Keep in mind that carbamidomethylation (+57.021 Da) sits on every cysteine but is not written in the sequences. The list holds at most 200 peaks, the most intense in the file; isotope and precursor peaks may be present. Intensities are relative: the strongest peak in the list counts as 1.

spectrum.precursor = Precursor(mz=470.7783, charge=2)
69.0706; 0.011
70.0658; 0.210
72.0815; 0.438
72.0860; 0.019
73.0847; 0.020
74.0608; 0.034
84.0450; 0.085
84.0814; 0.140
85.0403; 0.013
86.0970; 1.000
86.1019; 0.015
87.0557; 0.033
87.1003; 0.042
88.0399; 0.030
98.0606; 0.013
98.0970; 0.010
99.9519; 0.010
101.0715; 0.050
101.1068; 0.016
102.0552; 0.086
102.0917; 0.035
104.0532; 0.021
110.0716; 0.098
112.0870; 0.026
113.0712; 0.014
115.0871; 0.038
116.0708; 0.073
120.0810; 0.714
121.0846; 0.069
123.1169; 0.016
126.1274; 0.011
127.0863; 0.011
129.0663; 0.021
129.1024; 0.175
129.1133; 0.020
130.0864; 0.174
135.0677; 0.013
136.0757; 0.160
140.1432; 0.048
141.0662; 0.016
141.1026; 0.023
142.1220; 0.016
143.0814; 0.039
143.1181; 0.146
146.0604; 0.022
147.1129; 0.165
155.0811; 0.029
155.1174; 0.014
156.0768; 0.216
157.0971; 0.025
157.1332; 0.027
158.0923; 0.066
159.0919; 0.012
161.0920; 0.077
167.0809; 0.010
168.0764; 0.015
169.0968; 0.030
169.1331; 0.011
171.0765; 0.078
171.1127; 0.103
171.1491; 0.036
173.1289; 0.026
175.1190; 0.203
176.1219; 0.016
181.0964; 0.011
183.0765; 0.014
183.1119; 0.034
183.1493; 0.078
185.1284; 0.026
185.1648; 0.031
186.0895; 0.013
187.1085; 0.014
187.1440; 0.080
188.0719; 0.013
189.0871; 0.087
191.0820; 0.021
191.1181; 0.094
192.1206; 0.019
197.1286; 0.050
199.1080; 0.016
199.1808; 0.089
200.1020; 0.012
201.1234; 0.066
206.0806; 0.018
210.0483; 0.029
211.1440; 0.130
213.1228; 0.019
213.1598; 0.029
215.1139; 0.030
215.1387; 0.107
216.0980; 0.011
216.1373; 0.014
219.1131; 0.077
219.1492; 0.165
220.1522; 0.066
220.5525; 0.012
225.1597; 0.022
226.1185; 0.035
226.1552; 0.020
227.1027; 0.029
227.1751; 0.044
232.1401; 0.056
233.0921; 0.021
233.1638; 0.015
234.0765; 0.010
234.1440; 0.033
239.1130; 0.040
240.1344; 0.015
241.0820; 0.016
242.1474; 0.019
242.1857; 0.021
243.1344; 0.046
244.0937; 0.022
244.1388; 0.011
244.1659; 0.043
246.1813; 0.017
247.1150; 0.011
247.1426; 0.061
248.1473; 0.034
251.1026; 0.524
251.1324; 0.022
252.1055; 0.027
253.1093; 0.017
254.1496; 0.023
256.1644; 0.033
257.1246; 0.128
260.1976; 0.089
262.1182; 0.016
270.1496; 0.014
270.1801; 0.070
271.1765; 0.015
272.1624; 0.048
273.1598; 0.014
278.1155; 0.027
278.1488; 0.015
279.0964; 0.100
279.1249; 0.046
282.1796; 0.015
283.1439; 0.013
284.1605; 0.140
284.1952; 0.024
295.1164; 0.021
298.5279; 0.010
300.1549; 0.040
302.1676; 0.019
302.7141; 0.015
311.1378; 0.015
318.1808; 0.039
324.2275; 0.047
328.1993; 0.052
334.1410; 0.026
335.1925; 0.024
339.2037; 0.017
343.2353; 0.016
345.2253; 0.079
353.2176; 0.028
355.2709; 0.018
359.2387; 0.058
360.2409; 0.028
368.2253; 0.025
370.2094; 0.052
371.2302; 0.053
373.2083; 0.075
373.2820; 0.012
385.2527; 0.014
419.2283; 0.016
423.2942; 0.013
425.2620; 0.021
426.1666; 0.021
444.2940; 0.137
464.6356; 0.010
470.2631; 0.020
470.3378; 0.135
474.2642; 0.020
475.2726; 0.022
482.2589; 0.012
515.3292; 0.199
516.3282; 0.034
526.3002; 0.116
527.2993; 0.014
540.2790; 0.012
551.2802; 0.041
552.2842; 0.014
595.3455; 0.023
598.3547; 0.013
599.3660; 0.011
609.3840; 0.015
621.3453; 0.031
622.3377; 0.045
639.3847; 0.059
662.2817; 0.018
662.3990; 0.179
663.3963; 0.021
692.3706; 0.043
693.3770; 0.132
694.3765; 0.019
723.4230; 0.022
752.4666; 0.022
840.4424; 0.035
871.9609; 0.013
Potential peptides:
1. STLLGVLTH | fairly high
Modified residues: none; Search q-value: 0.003; Peptide ends: one end was not made by the enzyme
Annotation: 86.0970 (imm L/I), 72.0815 (imm V), 156.0768 (y1), 284.1605 (b3-H2O), 257.1246 (y2), 526.3002 (y5), 110.0716 (imm H), 189.0871 (b2), 171.0765 (b2-H2O), 161.0920 (a2), 270.1801 (int. LGV), 639.3847 (y6), 371.2302 (int. GVLT), 370.2094 (y3), 87.1003 (imm L/I iso1), 239.1130 (y2-H2O), 74.0608 (imm T), 284.1952 (int. LLG), 752.4666 (y7), 73.0847 (imm V iso1), 302.1676 (b3), 527.2993 (y5 iso1)

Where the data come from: Species listed for the study: Caenorhabditis elegans and Homo sapiens. The peptides result from digestion with trypsin. The measurements used Q Exactive HF as the mass spectrometer and HCD for fragmentation.